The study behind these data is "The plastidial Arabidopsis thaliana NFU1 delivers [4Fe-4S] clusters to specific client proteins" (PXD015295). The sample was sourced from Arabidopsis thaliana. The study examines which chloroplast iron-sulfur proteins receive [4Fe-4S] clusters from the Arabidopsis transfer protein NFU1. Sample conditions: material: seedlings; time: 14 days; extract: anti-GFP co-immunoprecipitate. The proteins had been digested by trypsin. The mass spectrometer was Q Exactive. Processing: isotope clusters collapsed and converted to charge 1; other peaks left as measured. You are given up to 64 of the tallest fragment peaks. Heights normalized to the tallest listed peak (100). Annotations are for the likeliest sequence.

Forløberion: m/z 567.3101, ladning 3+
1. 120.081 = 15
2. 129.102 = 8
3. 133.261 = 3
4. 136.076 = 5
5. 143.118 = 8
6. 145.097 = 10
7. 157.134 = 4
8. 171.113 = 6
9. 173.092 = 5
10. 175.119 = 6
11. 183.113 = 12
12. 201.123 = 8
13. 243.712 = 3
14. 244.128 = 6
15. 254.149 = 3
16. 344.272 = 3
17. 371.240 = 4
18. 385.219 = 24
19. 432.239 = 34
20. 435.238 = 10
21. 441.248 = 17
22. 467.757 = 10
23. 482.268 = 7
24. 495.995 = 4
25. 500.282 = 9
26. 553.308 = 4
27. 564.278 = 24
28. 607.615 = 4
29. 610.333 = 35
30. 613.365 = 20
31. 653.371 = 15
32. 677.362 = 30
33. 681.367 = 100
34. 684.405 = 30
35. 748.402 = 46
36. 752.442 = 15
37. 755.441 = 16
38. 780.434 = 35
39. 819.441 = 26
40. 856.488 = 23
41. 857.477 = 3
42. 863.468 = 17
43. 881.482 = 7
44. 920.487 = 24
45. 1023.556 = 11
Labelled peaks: 748.402 y6 | 677.362 y5 | 564.278 y4 | 1023.556 b11 | 467.757 b10-H2O++ | 435.238 y3 | 129.102 y1-H2O
ID: GSEAIGLAPRALEKC(cam)K
Estimated confidence: highly likely
Could also be: n/a
Modifications: carbamidomethylation on C15 | Calculated mass: 1698.9087 Da | Precursor error: -0.1 ppm | Intensity explained: 19% | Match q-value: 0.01 | Organism: Arabidopsis thaliana | Precursor neutral mass: 1698.908 Da